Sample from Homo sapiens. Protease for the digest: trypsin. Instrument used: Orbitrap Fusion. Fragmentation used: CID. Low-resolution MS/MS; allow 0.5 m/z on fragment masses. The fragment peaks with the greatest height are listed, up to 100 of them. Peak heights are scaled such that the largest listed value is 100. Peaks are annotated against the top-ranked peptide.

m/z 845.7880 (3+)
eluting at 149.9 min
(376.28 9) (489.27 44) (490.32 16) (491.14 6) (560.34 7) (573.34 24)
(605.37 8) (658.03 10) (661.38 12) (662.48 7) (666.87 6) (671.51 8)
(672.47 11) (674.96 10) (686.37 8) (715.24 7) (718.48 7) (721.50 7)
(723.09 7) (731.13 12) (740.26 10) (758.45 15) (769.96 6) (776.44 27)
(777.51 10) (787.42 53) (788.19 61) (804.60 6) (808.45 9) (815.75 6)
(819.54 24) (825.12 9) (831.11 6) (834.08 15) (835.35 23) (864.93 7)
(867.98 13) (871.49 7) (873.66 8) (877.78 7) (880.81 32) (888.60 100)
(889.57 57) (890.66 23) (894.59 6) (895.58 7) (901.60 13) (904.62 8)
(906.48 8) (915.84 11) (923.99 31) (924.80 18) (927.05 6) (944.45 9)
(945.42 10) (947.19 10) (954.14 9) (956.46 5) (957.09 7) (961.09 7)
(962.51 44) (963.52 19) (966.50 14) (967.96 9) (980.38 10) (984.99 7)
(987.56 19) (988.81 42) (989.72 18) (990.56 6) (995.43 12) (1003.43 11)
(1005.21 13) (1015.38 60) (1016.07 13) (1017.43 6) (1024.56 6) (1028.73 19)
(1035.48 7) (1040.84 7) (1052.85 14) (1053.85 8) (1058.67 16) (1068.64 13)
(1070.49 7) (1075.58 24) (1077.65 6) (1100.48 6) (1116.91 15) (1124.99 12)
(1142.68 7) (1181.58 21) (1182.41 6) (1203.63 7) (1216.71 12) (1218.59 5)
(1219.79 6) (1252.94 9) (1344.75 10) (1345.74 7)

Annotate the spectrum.
- y4, 489.27
- y5, 560.34
- y6, 661.38
- y7, 776.44
- y8, 962.51
- y9, 1075.58
- y10, 1203.63
- b3, 605.37
- b4, 718.48
- b6, 888.60
- b9, 1219.79
- b11(2+), 731.13
- b12(2+), 787.42
- b15(2+), 988.81
- b17(2+), 1052.85
- b18(2+), 1116.91
- y8-H2O, 944.45
- y8-NH3, 945.42
- y17-H2O(2+), 957.09
- b10-H2O(2+), 658.03
- b13(2+) or y15(2+), 880.81
- y18(2+) or b16-H2O(2+), 1015.38
- y4 13C, 490.32
- y7 13C, 777.51
- b6 13C, 889.57
- y8 13C, 963.52

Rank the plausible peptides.
(+229.16)-FEVLGIPFSLQLWDTAGQER
ID confidence: confident
Other possibilities: -